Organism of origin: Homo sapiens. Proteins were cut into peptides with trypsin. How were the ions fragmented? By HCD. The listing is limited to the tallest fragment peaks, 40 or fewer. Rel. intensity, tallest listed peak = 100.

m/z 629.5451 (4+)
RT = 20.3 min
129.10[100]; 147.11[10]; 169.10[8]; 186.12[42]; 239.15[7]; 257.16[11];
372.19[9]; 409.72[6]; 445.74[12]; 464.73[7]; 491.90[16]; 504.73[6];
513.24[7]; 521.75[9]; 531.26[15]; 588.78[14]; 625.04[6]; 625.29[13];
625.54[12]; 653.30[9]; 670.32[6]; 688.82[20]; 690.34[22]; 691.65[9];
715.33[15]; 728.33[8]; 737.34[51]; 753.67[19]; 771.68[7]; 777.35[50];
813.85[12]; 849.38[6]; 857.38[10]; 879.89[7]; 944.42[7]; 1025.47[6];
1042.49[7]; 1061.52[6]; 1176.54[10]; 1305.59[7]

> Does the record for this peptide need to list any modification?
Yes, it is modified: deamidation on N15.

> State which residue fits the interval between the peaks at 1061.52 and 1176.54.
The two peaks differ by 115.02; this matches asparagine (N) with deamidation, residue mass 115.03.

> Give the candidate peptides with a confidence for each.
GKADAGKEGNNPAEN[+0.9840]GDAKTDQAQK (confidence 99%)

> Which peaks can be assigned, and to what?
129.10 → y1-H2O
147.11 → y1
169.10 → b2-NH3
186.12 → b2
239.15 → b3-H2O
257.16 → b3
372.19 → b4
409.72 → y7^2+
464.73 → b10^2+
491.90 → y14^3+
513.24 → b11-NH3^2+
521.75 → b11^2+
531.26 → y10^2+
588.78 → y11^2+
625.04 → p-H2O^4+
625.29 → p-NH3^4+
625.54 → p-NH3^4+ isotope
653.30 → y12^2+
670.32 → b14^2+
688.82 → y13^2+
690.34 → y6
691.65 → y20^3+
715.33 → y21^3+
728.33 → y14-H2O^2+
737.34 → y14^2+
753.67 → y22^3+
777.35 → y23^3+
813.85 → b17^2+
849.38 → b18^2+
879.89 → y17^2+
944.42 → y18^2+
1025.47 → b11-NH3
1042.49 → b11
1061.52 → y10
1176.54 → y11
1305.59 → y12

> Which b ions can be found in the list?
b2, b3, b4, b10, b11, b14, b17 and b18.